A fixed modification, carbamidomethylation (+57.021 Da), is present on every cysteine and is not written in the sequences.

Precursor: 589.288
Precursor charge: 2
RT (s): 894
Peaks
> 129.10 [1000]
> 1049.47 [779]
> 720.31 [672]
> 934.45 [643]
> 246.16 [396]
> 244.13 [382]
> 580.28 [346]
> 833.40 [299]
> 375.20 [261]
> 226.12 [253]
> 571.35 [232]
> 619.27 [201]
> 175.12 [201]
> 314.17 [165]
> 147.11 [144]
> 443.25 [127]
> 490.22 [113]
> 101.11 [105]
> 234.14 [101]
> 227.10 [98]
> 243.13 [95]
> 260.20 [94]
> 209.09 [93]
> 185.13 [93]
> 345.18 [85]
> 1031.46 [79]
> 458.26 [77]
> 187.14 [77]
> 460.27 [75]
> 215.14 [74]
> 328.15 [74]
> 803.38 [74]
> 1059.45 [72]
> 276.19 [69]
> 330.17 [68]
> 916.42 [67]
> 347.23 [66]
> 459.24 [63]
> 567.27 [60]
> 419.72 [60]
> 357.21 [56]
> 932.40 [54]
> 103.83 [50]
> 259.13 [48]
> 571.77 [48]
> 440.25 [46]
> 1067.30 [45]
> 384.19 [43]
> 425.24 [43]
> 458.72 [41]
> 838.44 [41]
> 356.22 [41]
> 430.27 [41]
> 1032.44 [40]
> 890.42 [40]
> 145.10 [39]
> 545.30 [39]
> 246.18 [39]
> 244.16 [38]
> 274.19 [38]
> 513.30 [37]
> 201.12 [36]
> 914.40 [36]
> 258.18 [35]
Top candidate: KDTLTEDEAR
Assignment confidence: 0.99
Modified residues: none
Monoisotopic mass: 1176.5622 Da
Explained intensity: 61%
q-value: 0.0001
Measured neutral mass: 1176.561 Da
What each peak is:
| m/z | ion |
|---|---|
| 1049.47 | y9 |
| 720.31 | y6 |
| 934.45 | y8 |
| 246.16 | y2 |
| 244.13 | b2 |
| 580.28 | prec-H2O^2 |
| 833.40 | y7 |
| 375.20 | y3 |
| 226.12 | b2-H2O |
| 619.27 | y5 |
| 175.12 | y1 |
| 490.22 | y4 |
| 101.11 | a1 |
| 227.10 | b2-NH3 |
| 345.18 | b3 |
| 1031.46 | y9-H2O |
| 458.26 | b4 |
| 187.14 | internal TL-CO |
| 215.14 | internal TL |
| 328.15 | b3-NH3 |
| 803.38 | b7 |
| 330.17 | internal DTL |
| 440.25 | b4-H2O |
| 458.72 | y8-H2O^2 |
| 430.27 | a4 |
| 1032.44 | y9-NH3 |
| 914.40 | b8-H2O |

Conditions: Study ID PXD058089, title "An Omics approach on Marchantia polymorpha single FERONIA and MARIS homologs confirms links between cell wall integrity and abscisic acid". The sample was sourced from Marchantia polymorpha. The sample: run type: fraction series; material: thallus with rhizoids; pooled conditions: Tak-1, Tak-2, Mpfer-1, Mpmri-1; extract: strong cation exchange fractionation; fraction: SCX fraction 5. Proteolysis was carried out with trypsin. Recorded with HCD fragmentation (instrument: Q Exactive Plus).